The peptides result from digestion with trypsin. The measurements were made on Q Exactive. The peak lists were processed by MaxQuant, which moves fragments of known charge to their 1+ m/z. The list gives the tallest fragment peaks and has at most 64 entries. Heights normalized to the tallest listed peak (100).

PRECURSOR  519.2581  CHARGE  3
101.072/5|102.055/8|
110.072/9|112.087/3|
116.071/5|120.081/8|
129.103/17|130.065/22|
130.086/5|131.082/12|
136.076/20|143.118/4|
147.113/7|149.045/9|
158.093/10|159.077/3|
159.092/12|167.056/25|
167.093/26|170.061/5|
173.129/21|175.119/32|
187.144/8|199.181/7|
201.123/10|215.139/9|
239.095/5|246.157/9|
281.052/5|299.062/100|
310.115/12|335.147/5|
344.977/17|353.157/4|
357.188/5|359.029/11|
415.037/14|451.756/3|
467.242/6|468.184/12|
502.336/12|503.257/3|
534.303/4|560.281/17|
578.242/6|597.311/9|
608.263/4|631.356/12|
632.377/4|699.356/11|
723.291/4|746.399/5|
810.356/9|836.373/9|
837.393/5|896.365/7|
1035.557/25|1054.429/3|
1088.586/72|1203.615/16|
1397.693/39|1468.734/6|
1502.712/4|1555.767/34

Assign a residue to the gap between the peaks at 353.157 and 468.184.
A gap of 115.027 fits aspartate (D), residue mass 115.027.

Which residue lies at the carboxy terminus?
That is arginine (R).

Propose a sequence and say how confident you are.
SAH[+57.0215]DWREDTLIR, high

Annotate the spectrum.
m/z 1088.586: y8
m/z 1397.693: y10
m/z 1555.767: parent
m/z 175.119: y1
m/z 1203.615: y9
m/z 131.082: a2
m/z 502.336: y4
m/z 159.092: imm(W)
m/z 468.184: b4
m/z 699.356: y10^2+
m/z 158.093: y1-17
m/z 810.356: b6
m/z 110.072: imm(H)
m/z 102.055: imm(E)
m/z 578.242: b9^2+
m/z 1468.734: y11
m/z 335.147: b3-18
m/z 746.399: y6
m/z 353.157: b3
m/z 1054.429: b8
m/z 159.077: b2
m/z 112.087: imm(R-17)
m/z 451.756: y7^2+

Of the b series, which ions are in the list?
b2, b3, b4, b6, b8 and b9.